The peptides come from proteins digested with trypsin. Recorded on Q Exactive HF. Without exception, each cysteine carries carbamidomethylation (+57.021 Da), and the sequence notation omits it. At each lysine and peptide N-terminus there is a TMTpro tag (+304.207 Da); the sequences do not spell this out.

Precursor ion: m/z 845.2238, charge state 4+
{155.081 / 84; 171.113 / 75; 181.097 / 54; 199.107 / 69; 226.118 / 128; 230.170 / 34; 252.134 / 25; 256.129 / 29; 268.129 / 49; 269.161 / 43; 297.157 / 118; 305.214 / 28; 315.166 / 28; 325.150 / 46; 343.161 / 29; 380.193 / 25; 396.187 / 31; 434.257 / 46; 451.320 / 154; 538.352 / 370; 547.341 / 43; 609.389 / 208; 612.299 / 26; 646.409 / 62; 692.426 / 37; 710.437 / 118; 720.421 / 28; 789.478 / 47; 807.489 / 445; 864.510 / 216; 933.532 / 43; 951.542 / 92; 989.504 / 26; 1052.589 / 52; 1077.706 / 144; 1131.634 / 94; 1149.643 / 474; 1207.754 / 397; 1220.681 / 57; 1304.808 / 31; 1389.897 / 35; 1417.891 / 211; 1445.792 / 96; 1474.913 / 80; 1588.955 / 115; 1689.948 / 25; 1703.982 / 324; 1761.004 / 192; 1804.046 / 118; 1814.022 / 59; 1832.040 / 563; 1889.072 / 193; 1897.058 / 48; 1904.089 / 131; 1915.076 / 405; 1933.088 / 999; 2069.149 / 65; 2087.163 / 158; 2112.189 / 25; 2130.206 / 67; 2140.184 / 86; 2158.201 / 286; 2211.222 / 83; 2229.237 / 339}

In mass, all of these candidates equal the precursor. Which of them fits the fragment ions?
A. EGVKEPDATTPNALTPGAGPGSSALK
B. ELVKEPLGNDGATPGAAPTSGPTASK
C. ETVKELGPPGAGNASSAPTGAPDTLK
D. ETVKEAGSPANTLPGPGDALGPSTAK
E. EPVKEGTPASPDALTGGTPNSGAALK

B

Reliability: 0.99
Fragment matches: int(PG) 155.081; int(LG) 171.113; int(TP-H2O) 181.097; int(TP) 199.107; int(PGA) 226.118; int(TPG) 256.129; int(PGAA) 297.157; intact tag 305.214; int(PTSG) 343.161; b1+ 434.257; y1+ 451.320; y2+ 538.352; b2+ 547.341; y3+ 609.389; b3+ 646.409; y4-H2O+ 692.426; y4+ 710.437; y5-H2O+ 789.478; y5+ 807.489; y6+ 864.510; y7-H2O+ 933.532; y7+ 951.542; y8+ 1052.589; y9-H2O+ 1131.634; y9+ 1149.643; b5+ 1207.754; y10+ 1220.681; b6+ 1304.808; a7+ 1389.897; b7+ 1417.891; y13+ 1445.792; b8+ 1474.913; b9+ 1588.955; b10+ 1703.982; b11+ 1761.004; a12+ 1804.046; b12-H2O+ 1814.022; b12+ 1832.040; b13-H2O+ 1915.076; b13+ 1933.088; b15-H2O+ 2069.149; b15+ 2087.163; a16+ 2130.206; b16-H2O+ 2140.184; b16+ 2158.201; b17-H2O+ 2211.222; b17+ 2229.237